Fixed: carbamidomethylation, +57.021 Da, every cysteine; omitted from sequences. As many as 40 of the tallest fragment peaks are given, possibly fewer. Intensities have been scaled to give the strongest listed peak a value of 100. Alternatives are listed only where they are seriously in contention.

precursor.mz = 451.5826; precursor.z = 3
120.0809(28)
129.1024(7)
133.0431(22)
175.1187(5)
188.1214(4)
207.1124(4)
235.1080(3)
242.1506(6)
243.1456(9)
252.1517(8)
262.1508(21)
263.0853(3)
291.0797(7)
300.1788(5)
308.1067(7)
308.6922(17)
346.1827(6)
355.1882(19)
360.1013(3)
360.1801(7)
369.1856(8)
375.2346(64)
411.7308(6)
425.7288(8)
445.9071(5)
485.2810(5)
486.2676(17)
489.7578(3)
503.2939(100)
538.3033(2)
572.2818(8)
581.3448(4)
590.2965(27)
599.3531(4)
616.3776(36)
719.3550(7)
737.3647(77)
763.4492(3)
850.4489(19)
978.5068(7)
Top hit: KTLCSFLQISR
Assignment confidence: 99%
Next best: -
Error: -1.7 ppm
Explained intensity: 89%
Bonds covered: 6 of 10
Stretches of unproven order: K1-S5
Fragment ions: y1 at 175.12 | y2 at 262.15 | y3 at 375.23 | y3²⁺ at 188.12 | y4 at 503.29 | y4²⁺ at 252.15 | y5 at 616.38 | y5²⁺ at 308.69 | y6 at 763.45 | b5 at 590.30 | b6 at 737.36 | b6²⁺ at 369.19 | b7 at 850.45 | b7²⁺ at 425.73 | b8 at 978.51 | b8²⁺ at 489.76 | y4-H2O at 485.28 | y4-NH3 at 486.27 | y4-H2O²⁺ at 243.15 | y5-NH3 at 599.35 | y5-NH3²⁺ at 300.18 | b5-H2O at 572.28 | b6-H2O at 719.36 | b6-H2O²⁺ at 360.18 | parent-NH3³⁺ at 445.91 | SF-CO internal at 207.11 | SF internal at 235.11 | LQ internal at 242.15 | imm(F) at 120.08 | imm(C(cam)) at 133.04

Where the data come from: Experimental condition: run type: standard. The technique used to fragment the peptides was HCD. Sample: chemically synthesised peptides.